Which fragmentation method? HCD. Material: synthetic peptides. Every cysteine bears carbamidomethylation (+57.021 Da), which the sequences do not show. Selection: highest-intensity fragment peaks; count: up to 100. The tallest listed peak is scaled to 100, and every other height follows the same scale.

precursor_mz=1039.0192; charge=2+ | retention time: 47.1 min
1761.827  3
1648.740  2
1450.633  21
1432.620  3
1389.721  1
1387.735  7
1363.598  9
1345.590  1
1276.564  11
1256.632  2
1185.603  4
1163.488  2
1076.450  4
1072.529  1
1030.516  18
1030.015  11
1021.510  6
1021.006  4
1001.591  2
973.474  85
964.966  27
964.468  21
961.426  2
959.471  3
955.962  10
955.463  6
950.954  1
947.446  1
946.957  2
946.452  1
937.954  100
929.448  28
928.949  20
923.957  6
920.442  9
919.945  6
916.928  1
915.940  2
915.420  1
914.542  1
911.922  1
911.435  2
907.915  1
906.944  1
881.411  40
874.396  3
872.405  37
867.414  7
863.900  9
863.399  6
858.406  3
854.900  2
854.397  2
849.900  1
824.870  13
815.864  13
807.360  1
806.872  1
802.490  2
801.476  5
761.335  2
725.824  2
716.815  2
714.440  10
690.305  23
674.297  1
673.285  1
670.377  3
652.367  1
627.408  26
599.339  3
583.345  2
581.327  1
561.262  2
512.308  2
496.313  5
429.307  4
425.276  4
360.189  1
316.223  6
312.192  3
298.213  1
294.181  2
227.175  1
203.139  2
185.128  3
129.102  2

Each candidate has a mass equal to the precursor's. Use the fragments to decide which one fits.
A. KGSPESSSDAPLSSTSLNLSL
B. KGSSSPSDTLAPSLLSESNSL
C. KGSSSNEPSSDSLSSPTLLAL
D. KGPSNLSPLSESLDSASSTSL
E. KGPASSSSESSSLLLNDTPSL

KGSSSNEPSSDSLSSPTLLAL, choice C. The b and y ions that match come to 1 for A, 2 for B, 25 for C, 1 for D and 2 for E.

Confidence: 99%
Ions assigned: y2 at 203.139, y3 at 316.223, y4 at 429.307, y6 at 627.408, y7 at 714.440, y8 at 801.476, y10 at 1001.591, y14 at 1387.735, b4 at 360.189, b6 at 561.262, b7 at 690.305, b9 at 874.396, b10 at 961.426, b11 at 1076.450, b12 at 1163.488, b13 at 1276.564, b14 at 1363.598, b15 at 1450.633, b15++ at 725.824, b17 at 1648.740, b17++ at 824.870, b18 at 1761.827, b18++ at 881.411, b19++ at 937.954, b20++ at 973.474, y2-H2O at 185.128, y3-H2O at 298.213, b7-NH3 at 673.285, b14-H2O at 1345.590, b15-H2O at 1432.620, b15-H2O++ at 716.815, b17-H2O++ at 815.864, b18-H2O++ at 872.405, b19-H2O++ at 928.949, b19-NH3++ at 929.448, b20-H2O++ at 964.468, b20-NH3++ at 964.966, precursor-H2O++ at 1030.015, precursor-NH3++ at 1030.516, int. LL at 227.175, int. PTL-H2O at 294.181, int. PTL at 312.192, int. PTLL at 425.276, int. PTLLA at 496.313